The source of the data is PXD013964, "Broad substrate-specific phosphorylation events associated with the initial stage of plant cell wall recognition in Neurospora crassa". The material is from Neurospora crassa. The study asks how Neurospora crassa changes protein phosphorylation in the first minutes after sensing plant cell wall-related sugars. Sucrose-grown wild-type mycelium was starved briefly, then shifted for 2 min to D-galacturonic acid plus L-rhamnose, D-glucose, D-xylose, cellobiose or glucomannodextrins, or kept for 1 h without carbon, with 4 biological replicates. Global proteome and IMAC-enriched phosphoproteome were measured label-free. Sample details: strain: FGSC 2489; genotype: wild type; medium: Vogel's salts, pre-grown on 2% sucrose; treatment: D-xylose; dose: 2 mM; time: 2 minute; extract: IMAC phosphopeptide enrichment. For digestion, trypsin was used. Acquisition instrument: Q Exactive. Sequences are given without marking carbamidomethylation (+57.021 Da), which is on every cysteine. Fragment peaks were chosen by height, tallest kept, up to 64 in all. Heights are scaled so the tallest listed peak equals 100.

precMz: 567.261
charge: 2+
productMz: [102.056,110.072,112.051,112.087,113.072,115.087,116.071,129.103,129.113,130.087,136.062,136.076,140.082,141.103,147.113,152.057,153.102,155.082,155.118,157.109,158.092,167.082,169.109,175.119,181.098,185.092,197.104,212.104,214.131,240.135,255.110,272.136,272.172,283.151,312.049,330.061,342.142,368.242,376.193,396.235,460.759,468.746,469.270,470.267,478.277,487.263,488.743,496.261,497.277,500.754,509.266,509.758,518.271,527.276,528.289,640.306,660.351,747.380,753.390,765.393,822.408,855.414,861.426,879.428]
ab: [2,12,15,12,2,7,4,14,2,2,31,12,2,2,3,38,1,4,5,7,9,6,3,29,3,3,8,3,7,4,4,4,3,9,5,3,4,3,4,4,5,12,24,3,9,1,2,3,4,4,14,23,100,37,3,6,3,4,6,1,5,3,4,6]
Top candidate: RGS[+79.9663]ITYSNR
How sure: secure
Modified residues: phosphorylation on S3; Theoretical neutral mass: 1132.5026 Da; Intensity explained: 42%
Fragment assignments: 112.087: R-NH3 immonium, 129.113: a1, 136.076: Y immonium, 157.109: y1-H2O, 158.092: y1-NH3, 175.119: y1, 197.104: b2-NH3, 214.131: b2, 272.136: y2-NH3, 283.151: b3-H3PO4, 376.193: y3, 396.235: b4-H3PO4, 518.271: p-H3PO4++, 640.306: y5, 660.351: b6-H3PO4, 747.380: b7-H3PO4, 753.390: y6, 822.408: y7-H3PO4, 861.426: b8-H3PO4, 879.428: y8-H3PO4